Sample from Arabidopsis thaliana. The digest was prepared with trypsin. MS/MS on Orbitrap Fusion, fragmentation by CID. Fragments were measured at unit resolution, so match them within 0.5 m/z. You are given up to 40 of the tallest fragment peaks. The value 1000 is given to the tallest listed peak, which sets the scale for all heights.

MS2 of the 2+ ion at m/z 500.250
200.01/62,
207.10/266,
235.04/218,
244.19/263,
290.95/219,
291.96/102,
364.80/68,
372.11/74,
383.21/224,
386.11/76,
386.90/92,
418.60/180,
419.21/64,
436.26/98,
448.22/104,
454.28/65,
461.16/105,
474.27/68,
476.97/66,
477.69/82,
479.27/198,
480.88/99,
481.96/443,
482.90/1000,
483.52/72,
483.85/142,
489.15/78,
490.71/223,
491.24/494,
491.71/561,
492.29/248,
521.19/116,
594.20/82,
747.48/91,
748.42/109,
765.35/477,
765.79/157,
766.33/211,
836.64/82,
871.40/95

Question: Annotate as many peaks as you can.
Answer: 479.27 (y(4)) | 594.20 (y(5) +D) | 765.35 (y(7) +GN) | 383.21 (y(7)++) | 419.21 (y(8)++ +A) | 235.04 (b(2) +YA) | 521.19 (b(5) +GND) | 207.10 (a(2)) | 491.24 (p-H2O++)

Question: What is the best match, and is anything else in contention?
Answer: YAGNDFKGK [confident]

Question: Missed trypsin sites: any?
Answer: 1: after K7.

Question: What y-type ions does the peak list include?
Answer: y4, y5, y7 and y8.